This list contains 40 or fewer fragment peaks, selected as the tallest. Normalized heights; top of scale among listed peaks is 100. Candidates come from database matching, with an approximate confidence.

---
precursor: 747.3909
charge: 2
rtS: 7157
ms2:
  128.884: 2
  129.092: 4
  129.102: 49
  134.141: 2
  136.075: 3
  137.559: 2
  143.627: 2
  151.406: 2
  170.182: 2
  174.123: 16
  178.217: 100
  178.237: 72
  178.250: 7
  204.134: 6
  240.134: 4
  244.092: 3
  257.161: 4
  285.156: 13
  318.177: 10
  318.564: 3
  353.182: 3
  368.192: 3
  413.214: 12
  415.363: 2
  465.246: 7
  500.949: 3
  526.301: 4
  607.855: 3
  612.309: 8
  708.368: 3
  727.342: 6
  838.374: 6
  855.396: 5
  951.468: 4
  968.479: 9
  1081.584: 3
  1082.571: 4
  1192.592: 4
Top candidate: [+57.0215]-VQQLLQDFFNGK, 75%; none of these, 25%
Observed mass: 1492.767 Da
Peak assignments: a1 (129.102); y2 (204.134); a2 (257.161); b2 (285.156); y3 (318.177); b3 (413.214); y4 (465.246); b4 (526.301); y5 (612.309); y6 (727.342); y7-NH3 (838.374); y7 (855.396); y8-NH3 (951.468); y8 (968.479); y9 (1081.584); y10-NH3 (1192.592)

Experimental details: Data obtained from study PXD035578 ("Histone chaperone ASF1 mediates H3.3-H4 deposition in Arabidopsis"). The analysed material came from Arabidopsis thaliana. Sample details: strain: Col-0; method: IP-MS, 140 min gradient, Orbitrap. The proteins were cleaved with trypsin. The experiment used HCD for fragmentation.